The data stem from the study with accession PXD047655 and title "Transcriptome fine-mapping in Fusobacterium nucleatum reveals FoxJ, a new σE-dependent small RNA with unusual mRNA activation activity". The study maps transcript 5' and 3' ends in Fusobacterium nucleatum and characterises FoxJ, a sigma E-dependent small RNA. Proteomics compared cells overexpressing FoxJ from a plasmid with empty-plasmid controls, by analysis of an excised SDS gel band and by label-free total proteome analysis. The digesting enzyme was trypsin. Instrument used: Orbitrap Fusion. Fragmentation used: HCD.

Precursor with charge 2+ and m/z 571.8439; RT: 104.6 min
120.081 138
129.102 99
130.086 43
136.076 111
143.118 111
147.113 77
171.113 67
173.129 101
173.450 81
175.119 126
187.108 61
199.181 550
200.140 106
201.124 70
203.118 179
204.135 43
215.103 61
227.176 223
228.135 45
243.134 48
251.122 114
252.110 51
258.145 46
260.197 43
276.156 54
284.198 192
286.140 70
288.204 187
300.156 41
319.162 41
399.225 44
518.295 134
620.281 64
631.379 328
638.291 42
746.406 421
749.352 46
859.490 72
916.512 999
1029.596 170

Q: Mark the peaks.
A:
y1 +R 175.119
y2 +L 288.204
y4 +TE 518.295
y5 +I 631.379
y6 +D 746.406
y7 +I 859.490
y8 +G 916.512
y9 +L 1029.596
b2 +IL 227.176
b3 +G 284.198
a2 199.181
internal LG-CO 143.118
internal LG 171.113
internal EL 243.134
internal GID 286.140
internal LGID 399.225

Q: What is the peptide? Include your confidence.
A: ILGIDITELR
Chance of being right: 99%
Other candidates: none